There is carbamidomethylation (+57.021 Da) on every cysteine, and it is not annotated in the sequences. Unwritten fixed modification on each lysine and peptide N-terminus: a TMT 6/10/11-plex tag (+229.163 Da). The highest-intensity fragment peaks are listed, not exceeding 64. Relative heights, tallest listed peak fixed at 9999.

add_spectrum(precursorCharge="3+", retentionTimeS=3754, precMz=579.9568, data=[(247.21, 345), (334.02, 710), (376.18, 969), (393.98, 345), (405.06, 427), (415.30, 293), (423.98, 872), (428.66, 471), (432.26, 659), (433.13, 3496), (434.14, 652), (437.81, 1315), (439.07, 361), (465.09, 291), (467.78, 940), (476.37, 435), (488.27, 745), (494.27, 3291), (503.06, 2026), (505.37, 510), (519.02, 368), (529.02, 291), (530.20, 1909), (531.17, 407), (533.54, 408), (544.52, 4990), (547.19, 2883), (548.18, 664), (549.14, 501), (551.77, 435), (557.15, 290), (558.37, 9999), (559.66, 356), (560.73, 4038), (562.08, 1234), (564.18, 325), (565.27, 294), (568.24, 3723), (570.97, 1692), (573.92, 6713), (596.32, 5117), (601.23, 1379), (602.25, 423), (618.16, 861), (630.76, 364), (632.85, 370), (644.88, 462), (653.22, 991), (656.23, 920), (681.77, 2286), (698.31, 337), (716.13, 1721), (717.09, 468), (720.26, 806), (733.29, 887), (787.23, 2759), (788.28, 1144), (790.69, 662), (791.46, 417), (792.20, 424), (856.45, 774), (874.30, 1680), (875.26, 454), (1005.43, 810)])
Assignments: 376.18: y1 +K, 433.13: y2 +G, 547.19: y3 +N, 618.16: y4 +A, 733.29: y5 +D, 476.37: y7²⁺ +SM, 488.27: b2 +EE, 656.23: b4 +PA, 787.23: b5 +M, 874.30: b6 +S, 437.81: b6²⁺, 1005.43: b7 +M, 503.06: b7²⁺, 560.73: b8²⁺ +D, 596.32: b9²⁺ +A, 653.22: b10²⁺ +N, 530.20: y3-NH3, 601.23: y4-NH3, 494.27: b7-H2O²⁺, 557.15: a3, 573.92: precursor-H2O³⁺, 434.14: y2 iso1, 531.17: y3-NH3 iso1, 548.18: y3 iso1, 602.25: y4-NH3 iso1, 788.28: b5 iso1, 875.26: b6 iso1
Top hit: EEPAMSMDANGK, 99%
Modifications: only the fixed ones
Elemental formula: C66[13C]8H122N16[15N]2O25S2
Explained intensity: 54%
Neutral mass: 1736.849 Da
Order not fixed by the main ion series: E1-E2, P3-A4

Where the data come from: The study covers Homo sapiens and Mus musculus. The sample: material: hippocampus; tmt channels: Ubqln2 knockout and wild type littermates mixed; method: TMT10-plex SPS-MS3, Orbitrap Fusion; fraction: 7. The digest was prepared with trypsin. Fragmentation by CID. Low-resolution MS/MS; allow 0.5 m/z on fragment masses.